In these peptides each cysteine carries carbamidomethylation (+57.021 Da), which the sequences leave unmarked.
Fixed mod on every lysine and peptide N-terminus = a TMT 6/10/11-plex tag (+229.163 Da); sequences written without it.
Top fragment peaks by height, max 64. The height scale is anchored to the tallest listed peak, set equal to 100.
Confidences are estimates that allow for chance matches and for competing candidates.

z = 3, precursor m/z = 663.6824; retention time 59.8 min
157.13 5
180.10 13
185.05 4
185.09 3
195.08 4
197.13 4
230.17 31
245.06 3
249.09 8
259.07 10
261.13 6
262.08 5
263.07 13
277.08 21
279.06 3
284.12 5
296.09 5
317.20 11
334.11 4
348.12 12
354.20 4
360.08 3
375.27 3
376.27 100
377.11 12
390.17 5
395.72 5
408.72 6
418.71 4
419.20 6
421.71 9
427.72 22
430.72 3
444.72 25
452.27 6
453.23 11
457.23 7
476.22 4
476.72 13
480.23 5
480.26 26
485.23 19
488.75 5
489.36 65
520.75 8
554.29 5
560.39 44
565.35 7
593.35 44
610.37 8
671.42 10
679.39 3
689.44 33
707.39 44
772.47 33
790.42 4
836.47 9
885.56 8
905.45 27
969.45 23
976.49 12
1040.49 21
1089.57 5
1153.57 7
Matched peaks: 230.17 = intact tag, 249.09 = int. M[+15.9949]E-CO, 259.07 = int. M[+15.9949]E-H2O, 261.13 = int. IM[+15.9949], 262.08 = int. NM[+15.9949], 263.07 = int. M[+15.9949]D, 277.08 = int. M[+15.9949]E, 317.20 = b1, 334.11 = int. M[+15.9949]DA, 348.12 = int. M[+15.9949]EA, 376.27 = y1, 377.11 = int. NM[+15.9949]D, 390.17 = int. IM[+15.9949]E, 452.27 = a2, 480.26 = b2, 489.36 = y2, 560.39 = y3, 565.35 = a3, 593.35 = b3, 671.42 = y4-H2O, 679.39 = a4, 689.44 = y4, 707.39 = b4, 772.47 = y5-CH4SO, 790.42 = b5-CH4SO, 836.47 = y5, 885.56 = y6-CH4SO, 905.45 = b6-CH4SO, 969.45 = b6, 976.49 = b7-CH4SO, 1040.49 = b7, 1089.57 = b8-CH4SO, 1153.57 = b8
Top candidate: SYLNM[+15.9949]DAIM[+15.9949]EAIK 0.99
Modified residues: oxidation on M5 and oxidation on M9; Elemental formula: C81[13C]8H147N17[15N]2O27S2; Theoretical neutral mass: 1988.0364 Da; Error: -5.6 ppm; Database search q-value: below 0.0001; From protein: Propionyl-CoA carboxylase alpha chain, mitochondrial (Pcca, Q91ZA3); Location: 116-128; Organism: Mus musculus; Measured neutral mass: 1988.025 Da; Residues the ladder does not order: M5-D6

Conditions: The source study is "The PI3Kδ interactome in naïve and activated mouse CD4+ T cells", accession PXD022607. Sample from Mus musculus. Recorded for this sample: material: CD4+ T cell blasts; extract: streptavidin affinity purification; mixed: p110δ-AviTag vs control pull-down, unstimulated vs TCR-stimulated. Cleavage enzyme: trypsin. Fragmentation: HCD; instrument: Q Exactive Plus.